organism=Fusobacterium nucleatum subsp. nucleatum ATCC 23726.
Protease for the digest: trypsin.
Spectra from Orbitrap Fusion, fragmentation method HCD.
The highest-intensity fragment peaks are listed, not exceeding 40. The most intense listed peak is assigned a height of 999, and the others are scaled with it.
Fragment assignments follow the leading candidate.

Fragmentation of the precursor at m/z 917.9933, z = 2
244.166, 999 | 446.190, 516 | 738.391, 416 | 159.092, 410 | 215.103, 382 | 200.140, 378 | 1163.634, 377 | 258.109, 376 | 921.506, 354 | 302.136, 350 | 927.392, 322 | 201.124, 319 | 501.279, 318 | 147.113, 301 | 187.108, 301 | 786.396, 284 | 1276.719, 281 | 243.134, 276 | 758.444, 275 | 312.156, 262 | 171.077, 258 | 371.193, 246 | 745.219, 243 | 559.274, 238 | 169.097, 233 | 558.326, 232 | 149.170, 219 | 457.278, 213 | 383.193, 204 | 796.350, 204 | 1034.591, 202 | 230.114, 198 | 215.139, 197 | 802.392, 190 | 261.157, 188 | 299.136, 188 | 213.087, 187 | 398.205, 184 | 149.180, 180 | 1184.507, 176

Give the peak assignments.
147.11	y1
244.17	y2
457.28	y5
558.33	y6
758.44	y8
921.51	y9
1034.59	y10
1163.63	y11
1276.72	y12
446.19	b4
559.27	b5
171.08	b2-H2O
299.14	b3-H2O
371.19	internal QEL

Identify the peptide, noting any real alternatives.
STQELIELYSITGGVPK [0.99]